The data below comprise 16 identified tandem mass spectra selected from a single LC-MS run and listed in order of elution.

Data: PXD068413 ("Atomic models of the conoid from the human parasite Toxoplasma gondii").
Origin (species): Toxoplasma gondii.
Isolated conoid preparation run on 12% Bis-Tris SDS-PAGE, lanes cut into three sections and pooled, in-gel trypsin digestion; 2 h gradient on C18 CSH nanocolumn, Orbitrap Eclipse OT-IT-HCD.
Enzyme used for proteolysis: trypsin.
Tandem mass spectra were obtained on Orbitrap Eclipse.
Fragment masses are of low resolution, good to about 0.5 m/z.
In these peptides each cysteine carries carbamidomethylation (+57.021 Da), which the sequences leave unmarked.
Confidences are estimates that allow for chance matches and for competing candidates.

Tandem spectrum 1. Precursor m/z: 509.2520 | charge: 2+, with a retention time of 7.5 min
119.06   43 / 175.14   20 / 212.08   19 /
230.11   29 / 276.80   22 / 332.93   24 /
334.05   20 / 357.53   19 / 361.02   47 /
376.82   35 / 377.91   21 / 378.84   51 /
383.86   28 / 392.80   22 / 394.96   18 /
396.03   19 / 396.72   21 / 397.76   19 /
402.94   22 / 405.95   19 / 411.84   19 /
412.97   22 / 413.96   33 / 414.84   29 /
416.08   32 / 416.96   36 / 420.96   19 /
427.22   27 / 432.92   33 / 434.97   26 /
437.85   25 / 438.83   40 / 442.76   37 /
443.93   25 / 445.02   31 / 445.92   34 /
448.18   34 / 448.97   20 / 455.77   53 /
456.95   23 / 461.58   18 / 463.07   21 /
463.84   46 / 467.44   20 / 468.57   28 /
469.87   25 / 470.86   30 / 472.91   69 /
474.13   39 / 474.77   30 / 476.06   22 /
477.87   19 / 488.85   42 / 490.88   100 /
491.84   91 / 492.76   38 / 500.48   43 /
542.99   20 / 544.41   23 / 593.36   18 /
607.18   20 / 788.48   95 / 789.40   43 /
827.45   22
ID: TQDEAVAGAR
Match confidence: high, 90%
Alternative assignments: n/a
Modifications: none | Molecular formula: C40H68N14O17 | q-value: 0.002 | Residues whose order the peaks leave open: T1-Q2, D3-E4, A5-A9
Fragment assignments: [(175.14, "y1"), (212.08, "b2-H2O"), (230.11, "b2"), (500.48, "parent-H2O^2"), (544.41, "y6"), (788.48, "y8"), (789.40, "y8 13C")]

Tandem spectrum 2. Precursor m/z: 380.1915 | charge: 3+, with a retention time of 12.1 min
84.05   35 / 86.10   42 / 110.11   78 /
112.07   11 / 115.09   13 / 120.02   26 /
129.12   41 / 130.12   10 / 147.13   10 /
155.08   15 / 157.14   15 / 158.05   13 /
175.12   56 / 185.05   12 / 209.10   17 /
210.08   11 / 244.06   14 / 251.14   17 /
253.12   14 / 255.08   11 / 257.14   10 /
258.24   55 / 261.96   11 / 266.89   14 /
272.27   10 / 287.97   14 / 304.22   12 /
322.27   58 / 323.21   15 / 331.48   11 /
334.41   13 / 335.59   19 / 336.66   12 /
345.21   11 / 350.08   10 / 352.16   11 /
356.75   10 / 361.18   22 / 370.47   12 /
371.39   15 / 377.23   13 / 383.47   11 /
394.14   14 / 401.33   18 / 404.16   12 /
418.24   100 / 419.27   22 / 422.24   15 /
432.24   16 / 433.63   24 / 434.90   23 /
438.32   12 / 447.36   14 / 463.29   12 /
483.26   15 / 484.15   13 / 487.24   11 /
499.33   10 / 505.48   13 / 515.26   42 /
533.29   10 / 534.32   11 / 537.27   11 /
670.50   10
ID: ALHASGSPGGER
Match confidence: very high, 99%
Alternative assignments: n/a
Modifications: none | Molecular formula: C46H75N17O17 | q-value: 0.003 | Residues whose order the peaks leave open: A4-G6, G10-E11
Fragment assignments: [(86.10, "L/I immonium"), (110.11, "H immonium"), (157.14, "a2 or y1-H2O"), (175.12, "y1"), (185.05, "b2"), (258.24, "y5^2"), (304.22, "y2 or b3-H2O"), (322.27, "b3"), (361.18, "y3"), (418.24, "y4"), (419.27, "y4 13C"), (515.26, "y5"), (534.32, "y11^2"), (537.27, "b6")]

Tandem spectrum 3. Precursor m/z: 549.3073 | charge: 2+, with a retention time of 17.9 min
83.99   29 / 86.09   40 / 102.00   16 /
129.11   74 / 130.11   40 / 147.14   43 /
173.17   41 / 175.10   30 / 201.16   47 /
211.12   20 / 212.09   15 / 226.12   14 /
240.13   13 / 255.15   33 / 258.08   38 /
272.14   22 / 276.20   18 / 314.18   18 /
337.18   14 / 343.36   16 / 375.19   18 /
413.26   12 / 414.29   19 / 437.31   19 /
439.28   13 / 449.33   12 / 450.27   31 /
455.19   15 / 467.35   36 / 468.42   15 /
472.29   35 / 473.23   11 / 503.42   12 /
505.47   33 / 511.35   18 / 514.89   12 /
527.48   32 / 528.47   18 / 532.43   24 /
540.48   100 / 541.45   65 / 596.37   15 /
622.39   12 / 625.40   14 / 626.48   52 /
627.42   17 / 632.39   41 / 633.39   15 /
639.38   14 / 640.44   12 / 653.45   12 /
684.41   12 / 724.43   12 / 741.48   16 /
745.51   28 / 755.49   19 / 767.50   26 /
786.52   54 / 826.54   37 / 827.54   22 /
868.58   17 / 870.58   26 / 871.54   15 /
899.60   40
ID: AREDVLAAPR
Match confidence: very high, 99%
Alternative assignments: n/a
Modifications: none | Molecular formula: C46H80N16O15 | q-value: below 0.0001 | Residues whose order the peaks leave open: A1-R2
Fragment assignments: [(86.09, "L/I immonium"), (175.10, "y1"), (211.12, "b2-NH3"), (272.14, "y2"), (343.36, "y3"), (414.29, "y4"), (455.19, "b4-NH3"), (472.29, "b4"), (473.23, "b4 13C"), (527.48, "y5"), (540.48, "parent-H2O^2"), (626.48, "y6"), (627.42, "y6 13C"), (684.41, "b6"), (724.43, "y7-NH3"), (741.48, "y7"), (755.49, "b7"), (826.54, "b8"), (827.54, "b8 13C"), (870.58, "y8"), (871.54, "y8 13C")]

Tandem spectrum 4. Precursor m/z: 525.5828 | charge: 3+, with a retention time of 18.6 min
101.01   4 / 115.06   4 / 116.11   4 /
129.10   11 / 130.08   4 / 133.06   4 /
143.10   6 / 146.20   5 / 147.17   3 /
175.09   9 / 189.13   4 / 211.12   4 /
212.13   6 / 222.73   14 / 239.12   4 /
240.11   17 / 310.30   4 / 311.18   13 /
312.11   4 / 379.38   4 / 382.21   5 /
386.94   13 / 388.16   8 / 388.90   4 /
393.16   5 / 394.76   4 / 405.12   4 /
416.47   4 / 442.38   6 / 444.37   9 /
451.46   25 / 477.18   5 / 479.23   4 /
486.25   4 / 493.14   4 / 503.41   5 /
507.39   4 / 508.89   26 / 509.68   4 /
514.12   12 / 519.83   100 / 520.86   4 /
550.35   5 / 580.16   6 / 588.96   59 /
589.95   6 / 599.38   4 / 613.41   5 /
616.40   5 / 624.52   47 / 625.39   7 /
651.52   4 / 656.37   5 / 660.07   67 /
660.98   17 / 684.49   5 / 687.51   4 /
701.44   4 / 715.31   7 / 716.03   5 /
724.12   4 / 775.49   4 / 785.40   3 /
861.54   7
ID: QQAACDEAAADLRR
Match confidence: very high, 99%
Alternative assignments: n/a
Modifications: only the fixed ones | Molecular formula: C61H103N23O24S | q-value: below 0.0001 | Residues whose order the peaks leave open: C5-D6, A9-D11, L12-R13
Fragment assignments: [(129.10, "b2^2"), (175.09, "y1"), (222.73, "y3^2"), (239.12, "b2-H2O"), (240.11, "b2-NH3"), (311.18, "b3-NH3"), (382.21, "b4-NH3"), (386.94, "y7^2"), (444.37, "y3"), (451.46, "y8^2"), (508.89, "y9^2 or b10^2"), (519.83, "parent-H2O^3"), (588.96, "y10^2"), (624.52, "y11^2"), (660.07, "y12^2"), (701.44, "y6")]

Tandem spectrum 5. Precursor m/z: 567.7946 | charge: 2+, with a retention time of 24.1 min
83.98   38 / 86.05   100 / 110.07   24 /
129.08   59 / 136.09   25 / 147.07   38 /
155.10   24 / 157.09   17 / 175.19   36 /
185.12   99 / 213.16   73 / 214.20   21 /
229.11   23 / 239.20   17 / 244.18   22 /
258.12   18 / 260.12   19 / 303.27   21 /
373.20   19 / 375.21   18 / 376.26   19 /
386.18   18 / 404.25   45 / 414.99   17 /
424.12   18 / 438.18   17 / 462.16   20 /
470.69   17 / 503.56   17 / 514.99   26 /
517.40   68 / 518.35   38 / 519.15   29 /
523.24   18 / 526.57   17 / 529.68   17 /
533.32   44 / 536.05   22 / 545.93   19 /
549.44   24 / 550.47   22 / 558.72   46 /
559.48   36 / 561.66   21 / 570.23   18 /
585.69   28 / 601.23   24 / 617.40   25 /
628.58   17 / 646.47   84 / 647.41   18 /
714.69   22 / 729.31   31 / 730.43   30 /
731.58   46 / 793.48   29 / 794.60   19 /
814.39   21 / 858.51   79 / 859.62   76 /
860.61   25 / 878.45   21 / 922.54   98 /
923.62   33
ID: IVEM[+15.9949]LETQR
Match confidence: very high, 99%
Alternative assignments: n/a
Modifications: oxidation on M4 | Molecular formula: C47H83N13O17S | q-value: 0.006 | Residues whose order the peaks leave open: I1-V2
Fragment assignments: [(157.09, "y1-H2O"), (175.19, "y1"), (185.12, "a2"), (213.16, "b2"), (303.27, "y2"), (404.25, "y3"), (533.32, "y4"), (558.72, "parent-H2O^2"), (646.47, "y5"), (647.41, "y5 13C"), (731.58, "b6"), (793.48, "y6"), (794.60, "y6 13C"), (814.39, "b7-H2O"), (922.54, "y7"), (923.62, "y7 13C")]

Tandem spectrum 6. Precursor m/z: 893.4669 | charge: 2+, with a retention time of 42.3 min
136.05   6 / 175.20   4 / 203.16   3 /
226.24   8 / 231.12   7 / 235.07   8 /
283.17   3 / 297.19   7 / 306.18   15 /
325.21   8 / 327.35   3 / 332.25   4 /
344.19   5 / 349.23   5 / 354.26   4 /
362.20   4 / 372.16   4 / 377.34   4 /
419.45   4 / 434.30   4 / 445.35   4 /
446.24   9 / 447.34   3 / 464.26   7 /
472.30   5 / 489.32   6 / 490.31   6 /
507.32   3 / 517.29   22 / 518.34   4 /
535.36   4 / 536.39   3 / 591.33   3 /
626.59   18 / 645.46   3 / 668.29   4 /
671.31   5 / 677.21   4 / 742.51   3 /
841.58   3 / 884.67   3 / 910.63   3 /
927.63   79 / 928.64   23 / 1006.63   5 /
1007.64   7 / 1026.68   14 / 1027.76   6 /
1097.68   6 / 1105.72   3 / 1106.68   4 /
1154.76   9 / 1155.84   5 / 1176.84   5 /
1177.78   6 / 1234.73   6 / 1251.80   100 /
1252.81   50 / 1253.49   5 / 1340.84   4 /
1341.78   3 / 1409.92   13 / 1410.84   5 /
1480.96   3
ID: YAAAGTPGAVPNAQTQLR
Match confidence: very high, 99%
Alternative assignments: n/a
Modifications: none | Molecular formula: C77H124N24O25 | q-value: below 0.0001 | Residues whose order the peaks leave open: Y1-A2, P11-A13, Q14-L17
Fragment assignments: [(175.20, "y1"), (235.07, "b2"), (306.18, "b3"), (349.23, "a4"), (377.34, "b4"), (434.30, "b5"), (507.32, "a6"), (517.29, "b6-H2O"), (535.36, "b6"), (626.59, "y12^2"), (645.46, "y5"), (671.31, "b8-H2O"), (742.51, "b9-H2O"), (841.58, "b10-H2O"), (884.67, "parent-H2O^2"), (910.63, "y8-NH3"), (927.63, "y8"), (928.64, "y8 13C"), (1026.68, "y9"), (1027.76, "y9 13C"), (1097.68, "y10"), (1154.76, "y11"), (1155.84, "y11 13C"), (1234.73, "y12-NH3"), (1251.80, "y12"), (1252.81, "y12 13C"), (1409.92, "y14"), (1410.84, "y14 13C")]

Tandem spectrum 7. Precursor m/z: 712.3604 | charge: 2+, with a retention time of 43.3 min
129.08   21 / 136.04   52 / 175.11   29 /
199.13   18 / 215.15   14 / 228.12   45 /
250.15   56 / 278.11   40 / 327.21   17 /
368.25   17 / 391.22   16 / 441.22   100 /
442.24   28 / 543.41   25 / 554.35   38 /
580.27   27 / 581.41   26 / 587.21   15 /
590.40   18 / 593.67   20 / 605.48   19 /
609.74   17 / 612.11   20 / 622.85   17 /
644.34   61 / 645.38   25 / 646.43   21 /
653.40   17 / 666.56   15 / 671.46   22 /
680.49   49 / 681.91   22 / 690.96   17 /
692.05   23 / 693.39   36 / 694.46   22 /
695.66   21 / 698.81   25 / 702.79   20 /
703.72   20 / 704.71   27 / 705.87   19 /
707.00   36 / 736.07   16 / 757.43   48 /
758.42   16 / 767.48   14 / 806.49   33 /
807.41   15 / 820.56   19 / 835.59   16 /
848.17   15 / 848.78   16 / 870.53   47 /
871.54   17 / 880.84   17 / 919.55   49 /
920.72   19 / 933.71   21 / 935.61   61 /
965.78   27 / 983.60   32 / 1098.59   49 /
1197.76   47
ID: NYYLILGHM[+15.9949]QR
Match confidence: very high, 99%
Alternative assignments: n/a
Modifications: oxidation on M9 | Molecular formula: C64H98N18O17S | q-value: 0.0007 | Residues whose order the peaks leave open: N1-Y2, H8-Q10
Fragment assignments: [(136.04, "Y immonium"), (175.11, "y1"), (250.15, "a2"), (278.11, "b2"), (441.22, "b3"), (442.24, "b3 13C"), (554.35, "b4"), (587.21, "y4"), (644.34, "y5"), (645.38, "y5 13C"), (757.43, "y6"), (758.42, "y6 13C"), (820.56, "b7-NH3"), (870.53, "y7"), (871.54, "y7 13C"), (983.60, "y8")]

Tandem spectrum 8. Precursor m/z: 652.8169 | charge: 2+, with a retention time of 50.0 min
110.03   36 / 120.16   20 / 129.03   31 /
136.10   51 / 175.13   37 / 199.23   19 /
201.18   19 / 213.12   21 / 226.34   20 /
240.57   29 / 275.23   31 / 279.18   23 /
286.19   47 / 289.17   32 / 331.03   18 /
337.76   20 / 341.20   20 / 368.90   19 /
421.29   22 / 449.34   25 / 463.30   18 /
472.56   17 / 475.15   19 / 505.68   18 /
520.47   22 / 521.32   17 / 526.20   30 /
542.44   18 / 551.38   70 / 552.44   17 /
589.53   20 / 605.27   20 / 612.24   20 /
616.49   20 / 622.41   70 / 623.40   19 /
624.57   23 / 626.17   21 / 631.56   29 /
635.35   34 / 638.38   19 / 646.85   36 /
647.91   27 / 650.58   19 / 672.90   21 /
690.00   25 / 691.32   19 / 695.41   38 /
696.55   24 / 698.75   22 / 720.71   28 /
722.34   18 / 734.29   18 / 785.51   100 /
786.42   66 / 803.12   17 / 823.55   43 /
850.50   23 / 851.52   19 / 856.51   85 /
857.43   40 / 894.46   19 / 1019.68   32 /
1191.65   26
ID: LGDYAYAGYGVR
Match confidence: very high, 99%
Alternative assignments: n/a
Modifications: none | Molecular formula: C60H85N15O18 | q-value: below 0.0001 | Residues whose order the peaks leave open: G2-D3, G8-V11
Fragment assignments: [(136.10, "Y immonium"), (175.13, "y1"), (286.19, "b3"), (421.29, "a4"), (449.34, "b4"), (551.38, "y5"), (552.44, "y5 13C"), (622.41, "y6"), (623.40, "y6 13C"), (785.51, "y7"), (856.51, "y8"), (857.43, "y8 13C"), (1019.68, "y9"), (1191.65, "y11")]

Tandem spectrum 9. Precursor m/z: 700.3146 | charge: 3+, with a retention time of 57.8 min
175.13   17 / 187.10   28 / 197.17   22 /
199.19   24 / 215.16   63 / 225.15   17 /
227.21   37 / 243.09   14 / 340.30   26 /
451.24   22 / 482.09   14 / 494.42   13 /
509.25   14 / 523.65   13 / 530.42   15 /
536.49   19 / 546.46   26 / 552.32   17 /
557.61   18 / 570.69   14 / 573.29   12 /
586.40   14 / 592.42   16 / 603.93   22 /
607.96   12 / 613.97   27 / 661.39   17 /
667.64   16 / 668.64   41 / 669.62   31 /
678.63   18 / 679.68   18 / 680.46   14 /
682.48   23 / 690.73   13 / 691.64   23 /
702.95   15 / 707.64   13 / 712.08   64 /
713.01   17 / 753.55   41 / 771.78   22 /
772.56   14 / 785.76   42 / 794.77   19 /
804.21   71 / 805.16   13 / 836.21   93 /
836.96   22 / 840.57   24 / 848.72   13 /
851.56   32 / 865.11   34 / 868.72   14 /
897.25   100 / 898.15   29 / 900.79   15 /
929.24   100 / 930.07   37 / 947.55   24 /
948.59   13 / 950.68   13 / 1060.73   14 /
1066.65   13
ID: ELGETM[+15.9949]SEDELREM[+15.9949]LER
Match confidence: very high, 99%
Alternative assignments: n/a
Modifications: oxidation on M6 and oxidation on M14 | Molecular formula: C83H139N23O36S2 | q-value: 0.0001 | Residues whose order the peaks leave open: E1-L2, E10-E16
Fragment assignments: [(175.13, "y1"), (215.16, "a2"), (225.15, "b2-H2O"), (243.09, "b2"), (530.42, "b5"), (546.46, "y8^2"), (603.93, "y9^2"), (668.64, "y10^2"), (712.08, "y11^2"), (785.76, "y12^2"), (836.21, "y13^2"), (900.79, "y14^2"), (929.24, "y15^2")]

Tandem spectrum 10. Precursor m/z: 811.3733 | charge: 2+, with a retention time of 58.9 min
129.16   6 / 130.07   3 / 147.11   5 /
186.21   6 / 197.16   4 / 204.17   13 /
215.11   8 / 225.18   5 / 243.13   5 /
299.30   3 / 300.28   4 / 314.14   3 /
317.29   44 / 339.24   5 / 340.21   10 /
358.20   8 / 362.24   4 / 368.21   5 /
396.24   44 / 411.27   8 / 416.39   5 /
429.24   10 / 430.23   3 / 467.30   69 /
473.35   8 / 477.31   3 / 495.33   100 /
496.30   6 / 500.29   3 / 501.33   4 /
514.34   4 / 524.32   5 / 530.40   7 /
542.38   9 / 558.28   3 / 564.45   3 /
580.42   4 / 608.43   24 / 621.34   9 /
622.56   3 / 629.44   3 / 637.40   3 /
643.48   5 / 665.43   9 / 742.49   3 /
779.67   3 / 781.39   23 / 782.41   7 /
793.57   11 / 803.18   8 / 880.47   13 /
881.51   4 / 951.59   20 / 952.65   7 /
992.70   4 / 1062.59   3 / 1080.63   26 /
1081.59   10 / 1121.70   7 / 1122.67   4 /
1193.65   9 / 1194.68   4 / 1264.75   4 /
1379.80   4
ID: ELDALEAVCGSDASGK
Match confidence: very high, 99%
Alternative assignments: n/a
Modifications: only the fixed ones | Molecular formula: C65H108N18O28S | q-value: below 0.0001 | Residues whose order the peaks leave open: E1-L2, A13-S14
Fragment assignments: [(129.16, "y1-H2O"), (147.11, "y1"), (186.21, "y2-H2O"), (204.17, "y2"), (215.11, "a2"), (225.18, "b2-H2O"), (243.13, "b2"), (340.21, "b3-H2O"), (358.20, "b3"), (362.24, "y4"), (411.27, "b4-H2O"), (429.24, "b4"), (430.23, "b4 13C"), (467.30, "y10-H2O^2"), (477.31, "y5"), (514.34, "a5"), (524.32, "b5-H2O"), (542.38, "b5"), (564.45, "y6"), (621.34, "y7"), (643.48, "a6"), (742.49, "b7"), (781.39, "y8"), (782.41, "y8 13C"), (880.47, "y9"), (881.51, "y9 13C"), (951.59, "y10"), (952.65, "y10 13C"), (1062.59, "y11-H2O"), (1080.63, "y11"), (1081.59, "y11 13C"), (1193.65, "y12"), (1194.68, "y12 13C"), (1264.75, "y13"), (1379.80, "y14")]

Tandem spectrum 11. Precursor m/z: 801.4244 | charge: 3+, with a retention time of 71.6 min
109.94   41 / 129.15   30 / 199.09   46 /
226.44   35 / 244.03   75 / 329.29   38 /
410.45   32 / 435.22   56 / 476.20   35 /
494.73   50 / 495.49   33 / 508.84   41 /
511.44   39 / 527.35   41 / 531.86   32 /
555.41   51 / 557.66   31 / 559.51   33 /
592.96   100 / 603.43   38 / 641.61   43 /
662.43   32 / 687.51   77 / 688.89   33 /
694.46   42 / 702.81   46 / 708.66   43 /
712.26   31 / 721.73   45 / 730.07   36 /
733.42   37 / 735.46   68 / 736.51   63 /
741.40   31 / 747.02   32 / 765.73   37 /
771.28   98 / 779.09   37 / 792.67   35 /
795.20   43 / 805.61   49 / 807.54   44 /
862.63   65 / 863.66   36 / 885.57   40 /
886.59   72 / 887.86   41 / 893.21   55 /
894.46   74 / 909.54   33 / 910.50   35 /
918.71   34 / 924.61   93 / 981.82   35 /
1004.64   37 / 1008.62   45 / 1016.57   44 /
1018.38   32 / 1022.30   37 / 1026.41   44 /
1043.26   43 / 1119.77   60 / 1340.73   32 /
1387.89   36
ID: REAEM[+15.9949]VHFPAVEGAPPLPTIPK
Match confidence: very high, 99%
Alternative assignments: n/a
Modifications: oxidation on M5 | Molecular formula: C109H172N28O31S | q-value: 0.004 | Residues whose order the peaks leave open: R1-M5, V6-F8, P9-A10, E12-G13, P15-L17, P18-K22
Fragment assignments: [(129.15, "a1 or y1-H2O"), (329.29, "a3"), (508.84, "b8^2"), (555.41, "y5"), (592.96, "b10^2"), (735.46, "b13^2"), (771.28, "b14^2"), (862.63, "y8"), (863.66, "y8 13C"), (885.57, "y17^2"), (924.61, "b17^2"), (1016.57, "b8"), (1119.77, "y11")]

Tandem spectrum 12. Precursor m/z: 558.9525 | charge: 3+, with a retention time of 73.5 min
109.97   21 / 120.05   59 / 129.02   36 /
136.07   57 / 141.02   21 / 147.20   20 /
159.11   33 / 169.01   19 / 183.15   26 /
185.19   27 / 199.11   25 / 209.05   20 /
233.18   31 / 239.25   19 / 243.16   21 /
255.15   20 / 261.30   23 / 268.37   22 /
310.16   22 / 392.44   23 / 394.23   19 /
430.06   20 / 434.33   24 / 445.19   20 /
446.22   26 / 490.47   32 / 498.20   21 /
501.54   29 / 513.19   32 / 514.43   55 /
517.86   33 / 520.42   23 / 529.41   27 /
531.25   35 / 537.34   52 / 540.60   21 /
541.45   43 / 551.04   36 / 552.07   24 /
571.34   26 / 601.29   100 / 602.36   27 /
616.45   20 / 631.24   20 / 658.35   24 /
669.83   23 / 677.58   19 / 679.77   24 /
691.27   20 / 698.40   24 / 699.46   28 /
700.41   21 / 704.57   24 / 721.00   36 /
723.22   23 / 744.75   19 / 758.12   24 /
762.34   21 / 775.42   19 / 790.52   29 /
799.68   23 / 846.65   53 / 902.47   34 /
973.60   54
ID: LFLSAVAADSVGSM[+15.9949]YK
Match confidence: very high, 99%
Alternative assignments: n/a
Modifications: oxidation on M14 | Molecular formula: C75H119N17O24S | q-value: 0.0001 | Residues whose order the peaks leave open: L1-F2, L3-V6, S10-V11, G12-M14
Fragment assignments: [(120.05, "F immonium"), (129.02, "y1-H2O"), (136.07, "Y immonium"), (147.20, "y1"), (233.18, "a2"), (243.16, "b2-H2O"), (261.30, "b2"), (310.16, "y2"), (394.23, "y7^2"), (445.19, "b9^2"), (601.29, "y5"), (602.36, "y5 13C"), (631.24, "b6"), (902.47, "y8"), (973.60, "y9")]

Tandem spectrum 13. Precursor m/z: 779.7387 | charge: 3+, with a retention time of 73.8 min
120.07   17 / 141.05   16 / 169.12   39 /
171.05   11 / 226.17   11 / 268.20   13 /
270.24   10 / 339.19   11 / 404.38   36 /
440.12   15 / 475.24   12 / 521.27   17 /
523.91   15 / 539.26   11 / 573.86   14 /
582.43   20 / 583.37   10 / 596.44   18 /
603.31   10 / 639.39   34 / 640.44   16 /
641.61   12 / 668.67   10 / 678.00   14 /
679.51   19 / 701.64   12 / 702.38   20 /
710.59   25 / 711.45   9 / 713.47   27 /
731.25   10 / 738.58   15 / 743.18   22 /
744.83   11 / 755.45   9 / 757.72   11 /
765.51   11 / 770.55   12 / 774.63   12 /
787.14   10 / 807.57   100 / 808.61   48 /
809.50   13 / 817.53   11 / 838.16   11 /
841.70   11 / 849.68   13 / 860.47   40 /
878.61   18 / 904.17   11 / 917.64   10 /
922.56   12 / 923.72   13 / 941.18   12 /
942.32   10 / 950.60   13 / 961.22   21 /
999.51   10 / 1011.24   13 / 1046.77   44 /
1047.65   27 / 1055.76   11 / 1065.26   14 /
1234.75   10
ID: GFAASSFPAVPASTPAAPAGPPGGVR
Match confidence: very high, 99%
Alternative assignments: n/a
Modifications: none | Molecular formula: C106H161N29O31 | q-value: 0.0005 | Residues whose order the peaks leave open: G1-S6, F7-P8, A9-A12, S13-T14, P15-A16, P21-R26
Fragment assignments: [(120.07, "F immonium"), (404.38, "y9^2"), (440.12, "y10^2"), (521.27, "b6"), (523.91, "y12^2"), (582.43, "y6"), (583.37, "y6 13C"), (639.39, "y7"), (640.44, "y7 13C"), (710.59, "y8"), (711.45, "y8 13C"), (765.51, "b8"), (787.14, "y18^2"), (807.57, "y9"), (808.61, "y9 13C"), (860.47, "y10-H2O"), (878.61, "y10"), (917.64, "b10-H2O"), (1046.77, "y12"), (1047.65, "y12 13C"), (1234.75, "y14")]

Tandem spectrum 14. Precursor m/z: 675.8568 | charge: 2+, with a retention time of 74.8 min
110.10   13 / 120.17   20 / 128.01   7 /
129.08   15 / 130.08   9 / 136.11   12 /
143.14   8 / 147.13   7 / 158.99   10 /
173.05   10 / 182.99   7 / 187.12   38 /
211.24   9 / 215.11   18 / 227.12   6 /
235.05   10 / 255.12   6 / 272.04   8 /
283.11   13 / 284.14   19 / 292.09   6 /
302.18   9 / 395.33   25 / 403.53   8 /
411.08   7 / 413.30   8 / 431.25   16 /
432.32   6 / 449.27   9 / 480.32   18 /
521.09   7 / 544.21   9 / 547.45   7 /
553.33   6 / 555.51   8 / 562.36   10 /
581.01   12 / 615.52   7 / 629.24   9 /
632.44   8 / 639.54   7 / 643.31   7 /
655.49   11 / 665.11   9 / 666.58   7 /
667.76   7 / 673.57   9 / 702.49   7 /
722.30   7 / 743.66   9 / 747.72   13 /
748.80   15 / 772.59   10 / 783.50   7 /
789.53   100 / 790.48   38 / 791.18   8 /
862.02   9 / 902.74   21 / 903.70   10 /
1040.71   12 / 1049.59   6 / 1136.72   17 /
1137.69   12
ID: TISFIPPDGTFR
Match confidence: high, 90%
Alternative assignments: n/a
Modifications: none | Molecular formula: C63H95N15O18 | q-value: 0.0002 | Residues whose order the peaks leave open: T1-I2, P6-D8, G9-R12
Fragment assignments: [(120.17, "F immonium"), (187.12, "a2"), (215.11, "b2"), (284.14, "b3-H2O"), (302.18, "b3"), (395.33, "y7^2"), (431.25, "b4-H2O"), (432.32, "b4-H2O 13C"), (449.27, "b4"), (480.32, "y4"), (544.21, "b5-H2O"), (562.36, "b5"), (789.53, "y7"), (790.48, "y7 13C"), (902.74, "y8"), (903.70, "y8 13C"), (1049.59, "y9"), (1136.72, "y10"), (1137.69, "y10 13C")]

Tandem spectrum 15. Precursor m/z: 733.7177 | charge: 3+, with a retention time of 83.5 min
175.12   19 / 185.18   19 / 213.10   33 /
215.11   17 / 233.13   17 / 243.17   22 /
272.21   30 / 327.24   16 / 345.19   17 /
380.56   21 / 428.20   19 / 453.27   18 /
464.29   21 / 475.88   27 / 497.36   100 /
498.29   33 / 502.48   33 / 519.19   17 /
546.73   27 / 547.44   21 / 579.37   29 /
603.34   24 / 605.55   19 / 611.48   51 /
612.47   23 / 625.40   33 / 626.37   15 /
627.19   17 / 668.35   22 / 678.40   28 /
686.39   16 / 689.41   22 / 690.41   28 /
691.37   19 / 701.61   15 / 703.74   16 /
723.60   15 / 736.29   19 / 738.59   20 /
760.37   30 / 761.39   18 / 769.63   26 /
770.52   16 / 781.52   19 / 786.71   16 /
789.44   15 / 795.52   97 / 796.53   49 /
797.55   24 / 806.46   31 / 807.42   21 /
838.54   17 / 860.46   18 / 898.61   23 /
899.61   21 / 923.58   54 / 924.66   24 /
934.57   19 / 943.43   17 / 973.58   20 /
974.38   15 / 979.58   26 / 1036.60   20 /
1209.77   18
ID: LEGSYDAITAAALQGIQPGAPR
Match confidence: high, 90%
Alternative assignments: n/a
Modifications: none | Molecular formula: C96H155N27O32 | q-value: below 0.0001 | Residues whose order the peaks leave open: L1-E2, G3-A7, I8-A11, P18-A20
Fragment assignments: [(175.12, "y1"), (215.11, "a2"), (243.17, "b2"), (272.21, "y2"), (497.36, "y5"), (498.29, "y5 13C"), (546.73, "b11^2"), (625.40, "y6"), (626.37, "y6 13C"), (736.29, "b7"), (738.59, "y7"), (795.52, "y8"), (796.53, "y8 13C"), (923.58, "y9"), (924.66, "y9 13C"), (1036.60, "y10")]

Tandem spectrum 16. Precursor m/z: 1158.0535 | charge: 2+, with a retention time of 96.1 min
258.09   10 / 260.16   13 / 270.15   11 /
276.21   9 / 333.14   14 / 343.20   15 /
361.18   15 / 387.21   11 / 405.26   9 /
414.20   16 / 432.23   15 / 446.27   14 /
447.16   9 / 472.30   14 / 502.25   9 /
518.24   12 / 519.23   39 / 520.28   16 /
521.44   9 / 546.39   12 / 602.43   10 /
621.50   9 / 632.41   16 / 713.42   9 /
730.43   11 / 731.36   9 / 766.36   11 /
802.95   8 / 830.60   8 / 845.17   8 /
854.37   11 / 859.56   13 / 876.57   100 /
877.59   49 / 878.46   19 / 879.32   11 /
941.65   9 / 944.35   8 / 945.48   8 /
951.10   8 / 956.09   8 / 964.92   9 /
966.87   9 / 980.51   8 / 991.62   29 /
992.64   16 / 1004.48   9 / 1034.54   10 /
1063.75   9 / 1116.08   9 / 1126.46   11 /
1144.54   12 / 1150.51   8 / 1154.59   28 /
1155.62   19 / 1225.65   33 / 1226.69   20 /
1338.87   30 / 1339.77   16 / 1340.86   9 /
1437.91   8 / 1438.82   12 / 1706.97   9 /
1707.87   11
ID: VCTALGM[+15.9949]EVLAYDPFINEEK
Match confidence: very high, 99%
Alternative assignments: n/a
Modifications: oxidation on M7 | Molecular formula: C102H159N23O34S2 | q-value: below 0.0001 | Residues whose order the peaks leave open: V1-C2, L5-G6, M7-E8, P14-F15, E19-K20
Fragment assignments: [(260.16, "b2"), (276.21, "y2"), (333.14, "a3"), (343.20, "b3-H2O"), (361.18, "b3"), (387.21, "y3-H2O"), (405.26, "y3"), (414.20, "b4-H2O"), (432.23, "b4"), (502.25, "y4-NH3"), (519.23, "y4"), (520.28, "y4 13C"), (602.43, "b6"), (632.41, "y5"), (859.56, "y7-NH3"), (876.57, "y7"), (877.59, "y7 13C"), (878.46, "b8"), (879.32, "b8 13C"), (991.62, "y8"), (992.64, "y8 13C"), (1154.59, "y9"), (1155.62, "y9 13C"), (1225.65, "y10"), (1226.69, "y10 13C"), (1338.87, "y11"), (1339.77, "y11 13C"), (1437.91, "y12")]